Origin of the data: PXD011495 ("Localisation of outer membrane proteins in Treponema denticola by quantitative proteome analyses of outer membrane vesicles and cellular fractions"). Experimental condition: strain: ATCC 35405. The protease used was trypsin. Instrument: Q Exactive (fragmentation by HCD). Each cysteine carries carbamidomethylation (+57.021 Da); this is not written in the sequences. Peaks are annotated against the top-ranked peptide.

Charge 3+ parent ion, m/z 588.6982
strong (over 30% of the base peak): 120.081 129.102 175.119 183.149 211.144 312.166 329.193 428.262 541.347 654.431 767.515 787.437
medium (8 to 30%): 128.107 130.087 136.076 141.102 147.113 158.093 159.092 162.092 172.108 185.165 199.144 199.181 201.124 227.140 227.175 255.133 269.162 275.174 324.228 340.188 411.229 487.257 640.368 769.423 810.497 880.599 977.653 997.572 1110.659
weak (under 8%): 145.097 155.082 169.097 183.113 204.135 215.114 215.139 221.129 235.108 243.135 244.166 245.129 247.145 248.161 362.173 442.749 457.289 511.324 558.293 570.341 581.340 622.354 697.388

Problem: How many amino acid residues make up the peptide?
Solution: 16 residues in total.

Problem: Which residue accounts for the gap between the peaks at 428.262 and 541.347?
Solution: Observed 113.085, residue mass 113.084, matched to leucine or isoleucine (L/I).

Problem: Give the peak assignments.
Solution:
541.347: y5
329.193: y3
120.081: F immonium
654.431: y6
428.262: y4
312.166: y3-NH3
787.437: b7
175.119: y1
211.144: internal-PL
767.515: y7
183.149: internal-PL-CO
997.572: b9
640.368: b6
227.175: internal-LL
199.181: internal-LL-CO
340.188: internal-PLE
487.257: internal-PLEF
1110.659: b10
324.228: internal-PLL
769.423: b7-H2O
158.093: y1-NH3
141.102: internal-AP-CO
977.653: y9
880.599: y8
511.324: b5
169.097: internal-AP
215.139: internal-LE-CO
245.129: internal-FP
155.082: internal-PG
215.114: y2-NH3
243.135: internal-LE
442.749: b8 2+
622.354: b6-H2O

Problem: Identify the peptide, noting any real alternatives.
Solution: KTAPLEFPLLILVPGR
How sure: very strong
Competing matches: n/a